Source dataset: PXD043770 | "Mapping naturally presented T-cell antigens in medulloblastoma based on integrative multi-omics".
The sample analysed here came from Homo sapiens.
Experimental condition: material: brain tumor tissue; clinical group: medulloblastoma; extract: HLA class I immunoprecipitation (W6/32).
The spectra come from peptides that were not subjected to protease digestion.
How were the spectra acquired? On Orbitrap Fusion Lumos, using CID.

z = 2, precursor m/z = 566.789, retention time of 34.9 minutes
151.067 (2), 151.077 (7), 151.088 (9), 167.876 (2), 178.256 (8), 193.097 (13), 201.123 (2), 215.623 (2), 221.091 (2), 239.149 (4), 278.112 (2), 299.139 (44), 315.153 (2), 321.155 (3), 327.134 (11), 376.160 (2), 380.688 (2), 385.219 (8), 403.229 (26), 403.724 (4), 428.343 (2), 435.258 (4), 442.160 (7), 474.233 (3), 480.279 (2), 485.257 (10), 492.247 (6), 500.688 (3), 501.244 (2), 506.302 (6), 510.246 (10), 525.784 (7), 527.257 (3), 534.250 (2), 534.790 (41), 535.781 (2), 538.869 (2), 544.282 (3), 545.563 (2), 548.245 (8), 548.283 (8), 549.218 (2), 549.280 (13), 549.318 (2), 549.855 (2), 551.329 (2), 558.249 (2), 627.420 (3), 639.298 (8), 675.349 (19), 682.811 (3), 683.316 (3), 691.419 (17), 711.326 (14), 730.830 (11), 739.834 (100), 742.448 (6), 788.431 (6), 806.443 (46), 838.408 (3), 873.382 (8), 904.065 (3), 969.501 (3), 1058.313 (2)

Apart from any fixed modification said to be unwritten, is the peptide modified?
Yes, this peptide has oxidation on M7.

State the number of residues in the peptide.
9 residues long.

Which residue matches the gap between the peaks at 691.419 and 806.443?
The residue mass of aspartate (D) is 115.027, which matches the gap of 115.024.

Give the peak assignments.
a2+ 299.14; b2+ 327.13; y7++ 403.72; b3+ 442.16; y8++ 485.26; b8++ 501.24; y4+ 506.30; precursor-CH4SO++ 534.79; y6-CH4SO+ 627.42; y6+ 691.42; y7-CH4SO+ 742.45; y7-H2O+ 788.43; y7+ 806.44; b7+ 873.38; y8+ 969.50

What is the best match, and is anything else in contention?
YYDGKVM(ox)KL
Confidence: firm, 99%

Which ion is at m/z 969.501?
For m/z 969.501, the assignment is y8+: the last 8 residues (YDGKVMKL), charge 1+.

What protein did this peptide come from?
DNA topoisomerase 1 (TOP1, P11387), residues 241 to 249.

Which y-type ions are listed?
y4, y6, y7 and y8.

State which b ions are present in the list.
b2, b3, b7 and b8.